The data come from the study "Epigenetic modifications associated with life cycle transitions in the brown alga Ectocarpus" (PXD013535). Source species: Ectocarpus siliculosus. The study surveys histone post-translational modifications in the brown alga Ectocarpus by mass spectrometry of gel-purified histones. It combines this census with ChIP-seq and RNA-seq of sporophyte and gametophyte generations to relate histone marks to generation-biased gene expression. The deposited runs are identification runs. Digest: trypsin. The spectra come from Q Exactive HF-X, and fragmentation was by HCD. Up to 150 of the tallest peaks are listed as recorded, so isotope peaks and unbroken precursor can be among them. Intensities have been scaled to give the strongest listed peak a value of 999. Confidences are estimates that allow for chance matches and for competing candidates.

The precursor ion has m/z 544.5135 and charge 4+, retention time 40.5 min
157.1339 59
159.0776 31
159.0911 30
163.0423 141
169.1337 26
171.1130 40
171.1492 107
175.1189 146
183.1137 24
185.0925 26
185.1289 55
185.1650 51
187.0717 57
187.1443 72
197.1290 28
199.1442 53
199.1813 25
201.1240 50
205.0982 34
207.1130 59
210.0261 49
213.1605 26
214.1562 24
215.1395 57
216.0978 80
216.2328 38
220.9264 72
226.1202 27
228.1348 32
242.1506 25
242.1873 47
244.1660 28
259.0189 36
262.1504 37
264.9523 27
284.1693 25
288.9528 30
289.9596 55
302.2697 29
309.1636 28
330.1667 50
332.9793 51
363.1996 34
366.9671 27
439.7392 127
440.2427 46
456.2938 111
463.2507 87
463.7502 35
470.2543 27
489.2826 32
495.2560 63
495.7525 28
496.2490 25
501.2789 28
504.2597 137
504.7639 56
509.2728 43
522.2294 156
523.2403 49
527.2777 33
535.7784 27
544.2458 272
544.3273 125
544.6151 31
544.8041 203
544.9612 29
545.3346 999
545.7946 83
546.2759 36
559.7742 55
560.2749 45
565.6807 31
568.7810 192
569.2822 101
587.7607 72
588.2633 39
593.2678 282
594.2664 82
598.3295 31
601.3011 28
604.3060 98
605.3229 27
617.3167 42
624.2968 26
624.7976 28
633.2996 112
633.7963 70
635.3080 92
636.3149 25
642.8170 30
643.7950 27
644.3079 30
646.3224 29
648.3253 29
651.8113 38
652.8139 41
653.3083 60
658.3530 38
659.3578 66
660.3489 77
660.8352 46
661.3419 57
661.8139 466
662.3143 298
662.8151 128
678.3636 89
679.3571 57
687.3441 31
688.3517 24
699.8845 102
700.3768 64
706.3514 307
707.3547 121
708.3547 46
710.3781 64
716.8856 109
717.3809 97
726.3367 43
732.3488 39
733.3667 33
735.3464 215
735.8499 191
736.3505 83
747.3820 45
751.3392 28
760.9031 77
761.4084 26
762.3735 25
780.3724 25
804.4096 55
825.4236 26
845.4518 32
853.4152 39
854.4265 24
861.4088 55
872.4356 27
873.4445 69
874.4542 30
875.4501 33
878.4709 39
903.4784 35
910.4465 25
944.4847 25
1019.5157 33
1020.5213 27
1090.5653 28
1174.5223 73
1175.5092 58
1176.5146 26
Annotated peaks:
mz,ion
175.12,y1
363.20,y3
635.31,y6
878.47,y8
439.74,y8++
504.26,y9++
568.78,y10++
633.30,y11++
661.81,y12++
735.35,y13++
522.23,b4
593.27,b5
706.35,b6
853.42,b7
910.45,b8
495.26,y9-H2O++
559.77,y10-H2O++
624.30,y11-H2O++
624.80,y11-NH3++
652.81,y12-H2O++
653.31,y12-NH3++
726.34,y13-H2O++
825.42,a7
440.24,y8++ isotope
504.76,y9++ isotope
560.27,y10-H2O++ isotope
569.28,y10++ isotope
594.27,b5 isotope
633.80,y11++ isotope
636.31,y6 isotope
662.31,y12++ isotope
662.82,y12++ 2nd isotope
707.35,b6 isotope
708.35,b6 2nd isotope
735.85,y13++ isotope
736.35,y13++ 2nd isotope
Candidates, best first:
#1 SRYDALFGEEETK(me)SNASTR - very high
Elemental formula: C91H143N27O35
Calculated monoisotopic mass: 2174.0240 Da
Explained intensity: 38%
Bonds covered: 11 of 18
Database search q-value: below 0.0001
Protein match: Mx1, Mx-like dynamin-related GTPase (Mx1, D7FR39)
Location: 1053-1071
Organism: Ectocarpus siliculosus
Observed mass: 2174.025 Da
Order taken from the database: S1-D4, T12-K13, S14-A16, S17-T18